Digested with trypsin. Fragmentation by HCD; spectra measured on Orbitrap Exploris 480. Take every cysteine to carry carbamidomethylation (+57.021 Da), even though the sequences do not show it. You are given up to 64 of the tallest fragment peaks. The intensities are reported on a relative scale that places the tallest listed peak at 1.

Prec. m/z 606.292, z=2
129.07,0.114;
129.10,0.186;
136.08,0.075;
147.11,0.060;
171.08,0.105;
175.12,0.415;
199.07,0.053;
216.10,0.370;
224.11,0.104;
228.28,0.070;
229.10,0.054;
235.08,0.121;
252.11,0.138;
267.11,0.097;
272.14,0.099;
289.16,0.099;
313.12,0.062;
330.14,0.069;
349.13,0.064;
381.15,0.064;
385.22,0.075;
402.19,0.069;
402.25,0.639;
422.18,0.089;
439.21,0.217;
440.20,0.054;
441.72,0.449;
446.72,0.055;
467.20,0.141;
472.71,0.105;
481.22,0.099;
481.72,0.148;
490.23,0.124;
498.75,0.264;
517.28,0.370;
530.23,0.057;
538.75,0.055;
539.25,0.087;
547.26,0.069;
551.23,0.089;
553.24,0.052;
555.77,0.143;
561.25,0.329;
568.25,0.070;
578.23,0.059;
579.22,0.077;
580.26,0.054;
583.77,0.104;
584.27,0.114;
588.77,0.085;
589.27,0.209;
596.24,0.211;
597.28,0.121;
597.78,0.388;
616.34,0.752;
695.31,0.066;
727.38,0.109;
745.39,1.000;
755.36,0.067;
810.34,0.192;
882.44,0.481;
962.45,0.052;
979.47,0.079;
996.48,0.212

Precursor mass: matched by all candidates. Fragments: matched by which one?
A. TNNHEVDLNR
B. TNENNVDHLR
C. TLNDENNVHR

A - TNNHEVDLNR. The counts of b and y ions that match are 17 for A, 5 for B and 2 for C.

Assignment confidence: 99%
Annotated peaks:
175.12,y1
199.07,b2-NH3
216.10,b2
224.11,NH-CO internal
229.10,NN internal
252.11,NH internal
267.11,HE internal
272.14,y2-NH3
289.16,y2
313.12,b3-NH3
330.14,b3
381.15,NHE internal
385.22,y3-NH3
402.25,y3
439.21,a4
441.72,y7^2
467.20,b4
490.23,y8-NH3^2
498.75,y8^2
517.28,y4
547.26,y9-NH3^2
555.77,y9^2
568.25,a5
578.23,b5-H2O
579.22,b5-NH3
596.24,b5
597.78,precursor-NH3^2
616.34,y5
695.31,b6
727.38,y6-H2O
745.39,y6
810.34,b7
882.44,y7
979.47,y8-NH3
996.48,y8